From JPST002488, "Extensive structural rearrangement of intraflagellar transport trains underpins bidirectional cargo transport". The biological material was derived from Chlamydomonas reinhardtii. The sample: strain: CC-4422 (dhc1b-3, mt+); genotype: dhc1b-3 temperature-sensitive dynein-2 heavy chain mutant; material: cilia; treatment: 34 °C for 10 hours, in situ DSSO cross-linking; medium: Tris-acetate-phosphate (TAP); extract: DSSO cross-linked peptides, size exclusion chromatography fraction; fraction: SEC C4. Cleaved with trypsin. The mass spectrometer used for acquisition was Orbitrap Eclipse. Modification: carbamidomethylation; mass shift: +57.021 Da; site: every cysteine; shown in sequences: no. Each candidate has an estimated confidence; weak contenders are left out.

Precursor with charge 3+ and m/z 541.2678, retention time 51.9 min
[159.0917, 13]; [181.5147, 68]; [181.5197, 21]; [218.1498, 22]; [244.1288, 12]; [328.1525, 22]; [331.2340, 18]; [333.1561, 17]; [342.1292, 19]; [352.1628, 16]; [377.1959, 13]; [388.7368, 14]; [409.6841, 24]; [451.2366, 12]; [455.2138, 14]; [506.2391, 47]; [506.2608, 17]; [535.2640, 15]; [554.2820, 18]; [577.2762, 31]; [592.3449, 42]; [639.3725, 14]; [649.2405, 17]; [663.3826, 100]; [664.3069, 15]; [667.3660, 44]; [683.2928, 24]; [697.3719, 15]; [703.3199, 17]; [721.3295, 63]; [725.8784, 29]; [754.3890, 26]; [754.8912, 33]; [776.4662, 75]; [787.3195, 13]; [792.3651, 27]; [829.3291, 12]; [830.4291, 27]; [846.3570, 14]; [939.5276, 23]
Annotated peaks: 377.1959: y3 | 506.2391: y4 | 577.2762: y5 | 664.3069: y6 | 721.3295: y7 | 792.3651: y8 | 455.2138: b4 | 667.3660: b6 | 830.4291: b7 | 703.3199: y7-H2O | 352.1628: y7-H2O 2+ | 639.3725: a6 | 535.2640: prec-H2O 3+ | 342.1292: internal PED | 554.2820: internal PEDLV
Proposed peptide: LPEDLVYAGSAEMAR
Conf.: secure
Could also be: n/a
Monoisotopic mass: 1620.7818 Da | Share of listed intensity explained: 36% | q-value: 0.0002 | Source protein: Uncharacterized protein (CHLRE_03g191150v5, A8IRX8) | Position in protein: 171-185 | Organism: Chlamydomonas reinhardtii | Neutral mass: 1620.782 Da | Order taken from the database: L1-D4, L5-V6, M13-R15